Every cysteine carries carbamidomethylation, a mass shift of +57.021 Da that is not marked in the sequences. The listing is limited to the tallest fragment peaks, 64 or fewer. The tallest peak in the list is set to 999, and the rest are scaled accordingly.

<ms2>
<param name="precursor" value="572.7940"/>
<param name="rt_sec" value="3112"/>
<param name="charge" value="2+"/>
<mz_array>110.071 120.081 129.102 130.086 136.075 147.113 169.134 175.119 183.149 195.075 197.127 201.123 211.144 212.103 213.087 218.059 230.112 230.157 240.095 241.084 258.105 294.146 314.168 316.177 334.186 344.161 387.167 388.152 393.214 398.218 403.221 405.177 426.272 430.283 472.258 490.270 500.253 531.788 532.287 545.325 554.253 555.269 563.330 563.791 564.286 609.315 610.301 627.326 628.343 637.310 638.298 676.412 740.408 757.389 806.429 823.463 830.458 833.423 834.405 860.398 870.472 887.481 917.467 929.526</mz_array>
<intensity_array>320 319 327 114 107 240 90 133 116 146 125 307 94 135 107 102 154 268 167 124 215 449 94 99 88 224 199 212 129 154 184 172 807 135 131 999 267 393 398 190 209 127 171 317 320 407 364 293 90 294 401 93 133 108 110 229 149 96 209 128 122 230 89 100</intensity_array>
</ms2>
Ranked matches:
1. QEFLHPVM(+15.99)K (prob. 99%)
Mods: oxidation on M8; Calculated monoisotopic mass: 1143.5747 Da; Precursor error: -1.1 ppm; Share of listed intensity explained: 65%; Bond coverage: 7 of 8; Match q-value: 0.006; Measured neutral mass: 1143.573 Da; Order not shown by the fragments: Q1-E2
Peak identities: 147.113 = y1, 294.146 = y2, 393.214 = y3, 490.270 = y4, 627.326 = y5, 314.168 = y5++, 740.408 = y6, 887.481 = y7, 258.105 = b2, 405.177 = b3, 129.102 = y1-H2O, 130.086 = y1-NH3, 426.272 = y4-CH4SO, 472.258 = y4-H2O, 563.330 = y5-CH4SO, 610.301 = y5-NH3, 676.412 = y6-CH4SO, 240.095 = b2-H2O, 241.084 = b2-NH3, 387.167 = b3-H2O, 388.152 = b3-NH3, 500.253 = b4-H2O, 637.310 = b5-H2O, 638.298 = b5-NH3, 833.423 = b7-H2O, 834.405 = b7-NH3, 230.112 = a2, 563.791 = p-H2O++, 564.286 = p-NH3++, 169.134 = internal-PV-CO, 197.127 = internal-PV, 334.186 = internal-HPV, 344.161 = internal-PVM(+15.99), 398.218 = internal-FLH, 110.071 = H immonium, 120.081 = F immonium

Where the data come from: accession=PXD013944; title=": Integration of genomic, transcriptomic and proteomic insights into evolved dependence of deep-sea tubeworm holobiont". Sample details: organism: Paraescarpia echinospica with endosymbiont; material: trophosome; setting: deep-sea cold seep. Enzyme used for proteolysis: trypsin. These spectra were measured on LTQ Orbitrap.